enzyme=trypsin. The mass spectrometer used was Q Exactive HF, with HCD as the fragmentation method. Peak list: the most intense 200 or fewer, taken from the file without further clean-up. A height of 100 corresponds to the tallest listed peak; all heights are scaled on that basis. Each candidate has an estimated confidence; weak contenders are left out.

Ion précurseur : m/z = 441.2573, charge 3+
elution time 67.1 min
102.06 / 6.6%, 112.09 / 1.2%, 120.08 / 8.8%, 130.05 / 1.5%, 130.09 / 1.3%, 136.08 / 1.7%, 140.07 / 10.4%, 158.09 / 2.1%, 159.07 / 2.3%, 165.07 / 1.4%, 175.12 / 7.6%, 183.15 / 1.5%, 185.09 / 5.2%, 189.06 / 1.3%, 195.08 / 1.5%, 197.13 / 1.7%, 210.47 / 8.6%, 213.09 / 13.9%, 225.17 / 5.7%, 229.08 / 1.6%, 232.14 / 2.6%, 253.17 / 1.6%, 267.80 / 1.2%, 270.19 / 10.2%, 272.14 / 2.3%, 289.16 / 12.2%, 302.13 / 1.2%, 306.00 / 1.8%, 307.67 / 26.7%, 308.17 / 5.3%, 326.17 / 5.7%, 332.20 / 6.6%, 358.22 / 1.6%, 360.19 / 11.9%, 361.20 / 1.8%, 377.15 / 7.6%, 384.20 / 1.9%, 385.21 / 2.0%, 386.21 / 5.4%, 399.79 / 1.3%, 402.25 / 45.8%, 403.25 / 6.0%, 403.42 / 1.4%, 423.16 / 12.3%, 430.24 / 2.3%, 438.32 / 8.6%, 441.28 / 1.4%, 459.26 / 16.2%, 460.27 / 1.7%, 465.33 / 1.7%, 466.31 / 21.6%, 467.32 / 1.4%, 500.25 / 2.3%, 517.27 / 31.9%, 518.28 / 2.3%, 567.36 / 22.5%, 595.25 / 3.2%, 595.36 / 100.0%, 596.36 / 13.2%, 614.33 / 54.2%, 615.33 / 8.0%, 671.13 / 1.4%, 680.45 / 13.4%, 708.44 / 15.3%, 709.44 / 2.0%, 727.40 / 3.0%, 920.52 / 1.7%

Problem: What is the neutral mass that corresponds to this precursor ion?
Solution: The calculation (m/z − 1.00728) × 3 returns 1320.750 Da.

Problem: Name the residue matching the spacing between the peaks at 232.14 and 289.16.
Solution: That is a gap of 57.02, so it matches glycine (G) (residue mass 57.02).

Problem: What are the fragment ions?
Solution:
- immonium E, 102.06
- immonium R-NH3, 112.09
- y1-NH3, 158.09
- y1, 175.12
- int. PD-CO, 185.09
- int. PV, 197.13
- int. PD, 213.09
- y2, 232.14
- b2-NH3, 253.17
- b2, 270.19
- y3-NH3, 272.14
- y3, 289.16
- y6²⁺, 307.67
- y6²⁺+i, 308.17
- int. PVE, 326.17
- y4, 402.25
- y4+i, 403.25
- a4, 438.32
- b4, 466.31
- y5, 517.27
- y5+i, 518.28
- a5, 567.36
- b5, 595.36
- b5+i, 596.36
- y6, 614.33
- y6+i, 615.33
- a6, 680.45
- b6, 708.44
- b6+i, 709.44
- b8, 920.52

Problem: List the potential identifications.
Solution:
1) RIPVELPDLGGR [near certain]

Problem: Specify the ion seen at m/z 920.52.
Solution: That peak, m/z 920.52, is b8: the first 8 residues (RIPVELPD), charge 1+.

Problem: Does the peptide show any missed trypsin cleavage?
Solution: 1, on the C-terminal side of R1.

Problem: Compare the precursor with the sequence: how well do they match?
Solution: Calculated m/z: 441.2577; error: -1.0 ppm.

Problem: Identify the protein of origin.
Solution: ATP-dependent zinc metalloprotease FtsH (ftsH1, Q187D7), residues 329 to 340.